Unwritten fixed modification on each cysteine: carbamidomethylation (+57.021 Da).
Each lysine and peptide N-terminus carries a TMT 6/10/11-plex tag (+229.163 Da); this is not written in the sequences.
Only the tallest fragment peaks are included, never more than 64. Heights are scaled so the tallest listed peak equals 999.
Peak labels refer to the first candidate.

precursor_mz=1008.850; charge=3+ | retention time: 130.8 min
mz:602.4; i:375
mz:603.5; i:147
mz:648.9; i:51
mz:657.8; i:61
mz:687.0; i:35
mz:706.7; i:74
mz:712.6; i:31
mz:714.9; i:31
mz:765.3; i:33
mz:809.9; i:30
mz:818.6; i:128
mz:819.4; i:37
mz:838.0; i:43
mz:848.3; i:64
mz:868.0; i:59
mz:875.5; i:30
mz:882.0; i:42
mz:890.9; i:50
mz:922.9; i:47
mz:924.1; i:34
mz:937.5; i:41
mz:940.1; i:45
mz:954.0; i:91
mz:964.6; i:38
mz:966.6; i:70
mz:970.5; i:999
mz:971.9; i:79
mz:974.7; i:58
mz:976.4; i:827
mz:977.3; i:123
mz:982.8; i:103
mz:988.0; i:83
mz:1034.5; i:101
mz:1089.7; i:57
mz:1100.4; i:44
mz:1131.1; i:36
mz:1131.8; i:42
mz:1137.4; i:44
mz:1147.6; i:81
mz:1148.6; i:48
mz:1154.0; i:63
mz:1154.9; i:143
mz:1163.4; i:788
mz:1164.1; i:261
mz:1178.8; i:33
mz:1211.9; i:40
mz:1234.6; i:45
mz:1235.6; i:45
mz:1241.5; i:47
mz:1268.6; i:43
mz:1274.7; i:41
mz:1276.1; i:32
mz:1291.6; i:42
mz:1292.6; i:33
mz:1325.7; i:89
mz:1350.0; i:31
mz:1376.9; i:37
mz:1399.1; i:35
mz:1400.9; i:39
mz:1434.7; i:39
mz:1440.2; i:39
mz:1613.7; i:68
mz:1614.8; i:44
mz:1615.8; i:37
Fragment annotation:
602.4  y3 +PEK
1154.9  y17^2
1034.5  b7
1147.6  b8 +I
1234.6  b9 +S
1291.6  b10 +G
1613.7  b14
818.6  y12-98^2
1163.4  b19-98^2
1276.1  b21-98^2
976.4  p-98^3
603.5  y3 iso1
1148.6  b8 iso1
1292.6  b10 iso1
1614.8  b14 iso1
Shortlist:
1. GEETAMWISGPGPAPSKST[+79.9663]PEK [85%]
2. GEETAMWISGPGPAPSKS[+79.9663]TPEK [10%]
Localization is not certain.
Molecular formula: C122[13C]12H214N28[15N]3O43PS
Measured neutral mass: 3023.528 Da

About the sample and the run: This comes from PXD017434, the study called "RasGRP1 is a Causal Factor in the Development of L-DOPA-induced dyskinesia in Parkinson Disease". The specimen is from Mus musculus. Recorded for this sample: material: striatum; treatment: L-DOPA; extract: phosphopeptide enrichment (Fe-NTA). The peptides result from digestion with trypsin. Note that the data were acquired on Orbitrap Fusion with CID fragmentation. Fragment masses are of low resolution, good to about 0.5 m/z.